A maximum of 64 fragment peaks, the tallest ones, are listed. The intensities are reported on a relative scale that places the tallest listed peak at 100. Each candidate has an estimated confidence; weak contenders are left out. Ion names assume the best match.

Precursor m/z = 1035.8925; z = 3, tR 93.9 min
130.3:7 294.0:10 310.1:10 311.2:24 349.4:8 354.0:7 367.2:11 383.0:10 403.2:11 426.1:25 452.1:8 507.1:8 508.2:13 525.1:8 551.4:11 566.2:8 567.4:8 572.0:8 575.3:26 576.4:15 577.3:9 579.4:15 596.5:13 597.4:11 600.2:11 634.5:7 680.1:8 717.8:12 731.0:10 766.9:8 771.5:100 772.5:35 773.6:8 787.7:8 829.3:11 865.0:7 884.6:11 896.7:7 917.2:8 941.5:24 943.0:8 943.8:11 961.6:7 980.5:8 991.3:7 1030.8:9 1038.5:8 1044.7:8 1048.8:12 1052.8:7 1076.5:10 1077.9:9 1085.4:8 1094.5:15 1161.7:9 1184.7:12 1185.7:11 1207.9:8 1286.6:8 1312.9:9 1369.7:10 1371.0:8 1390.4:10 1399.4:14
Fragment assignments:
m/z 403.2: y3
m/z 575.3: y5
m/z 771.5: y7
m/z 884.6: y8
m/z 941.5: y9
m/z 1184.7: y11
m/z 1369.7: y14
m/z 766.9: y15^2
m/z 311.2: b3
m/z 426.1: b4
m/z 1094.5: b11
m/z 596.5: b12^2
m/z 731.0: b15^2
m/z 787.7: b16^2
m/z 961.6: b20^2
m/z 508.2: b5-NH3
m/z 579.4: b6-NH3
m/z 1076.5: b11-H2O
m/z 917.2: b19-H2O^2
m/z 1207.9: b25-H2O^2
m/z 772.5: y7+i
m/z 1185.7: y11+i
Proposed sequence: NPVDVAADLKAPVLGLYGGADQGIPVATIDR (99%)
Mods: none | Chemical formula: C138H225N37O44 | Precursor mass error: +1.6 ppm | Intensity explained: 51% | Bonds covered: 13 of 30 | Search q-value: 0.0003 | Taxon: Methylorubrum extorquens

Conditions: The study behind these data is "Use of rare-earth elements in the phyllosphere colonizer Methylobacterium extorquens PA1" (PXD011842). Species of origin: Methylorubrum extorquens PA1. Recorded for this sample: strain: PA1; material: bacterial cells. Digestion: trypsin. The spectra come from Orbitrap Fusion, and fragmentation was by HCD. The fragment scans are low resolution (about ±0.5 m/z).